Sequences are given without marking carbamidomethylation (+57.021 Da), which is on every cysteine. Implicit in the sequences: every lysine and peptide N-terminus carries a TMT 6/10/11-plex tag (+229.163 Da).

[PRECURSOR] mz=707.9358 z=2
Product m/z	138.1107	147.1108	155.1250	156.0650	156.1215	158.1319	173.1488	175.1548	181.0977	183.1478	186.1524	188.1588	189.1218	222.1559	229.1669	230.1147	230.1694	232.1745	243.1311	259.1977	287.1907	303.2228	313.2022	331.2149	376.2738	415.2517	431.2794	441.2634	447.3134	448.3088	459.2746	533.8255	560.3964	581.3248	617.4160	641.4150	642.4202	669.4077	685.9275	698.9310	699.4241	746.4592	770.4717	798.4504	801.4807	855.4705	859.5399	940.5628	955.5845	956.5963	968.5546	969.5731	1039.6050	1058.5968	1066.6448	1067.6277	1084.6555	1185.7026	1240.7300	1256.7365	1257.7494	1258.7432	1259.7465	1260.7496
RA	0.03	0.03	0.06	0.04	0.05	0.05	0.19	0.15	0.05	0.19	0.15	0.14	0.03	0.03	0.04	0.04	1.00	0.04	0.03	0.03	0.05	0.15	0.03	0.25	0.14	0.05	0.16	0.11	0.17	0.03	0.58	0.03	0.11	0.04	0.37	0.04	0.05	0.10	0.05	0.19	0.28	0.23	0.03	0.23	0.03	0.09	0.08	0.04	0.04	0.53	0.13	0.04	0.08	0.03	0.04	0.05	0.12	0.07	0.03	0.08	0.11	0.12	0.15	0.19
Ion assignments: 230.1694 is cleaved tag; 459.2746 is b2; 956.5963 is y7; 617.4160 is y4; 699.4241 is prec-NH3^2+; 331.2149 is b1; 798.4504 is b5; 746.4592 is y5; 698.9310 is prec-H2O^2+; 447.3134 is y2; 431.2794 is a2; 303.2228 is a1; 376.2738 is y1; 968.5546 is b7; 1084.6555 is y8; 560.3964 is y3; 441.2634 is b2-H2O; 669.4077 is b4; 855.4705 is b6; 1039.6050 is b8; 859.5399 is y6; 1067.6277 is y8-NH3; 581.3248 is int. PLEGLA; 940.5628 is a7; 641.4150 is a4; 1066.6448 is y8-H2O; 533.8255 is y8-H2O^2+; 243.1311 is int. LE
Suggested sequence: TQPLEGLAK, very strong, 99%
Mods: only the fixed ones; Precursor error: -1.9 ppm; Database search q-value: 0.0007; Precursor neutral mass: 1413.857 Da; Order not shown by the fragments: none

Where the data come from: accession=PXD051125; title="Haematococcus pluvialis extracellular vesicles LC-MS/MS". Recorded for this sample: organism: Haematococcus pluvialis; material: extracellular vesicles from culture medium; treatment: high light (350 µmol/m2/s) and sodium acetate (45 mM) stress; extract: exosome protein extraction kit, tryptic peptides; method: TMT labelling, HPLC fractionation, LC-MS/MS. Cleavage enzyme: trypsin.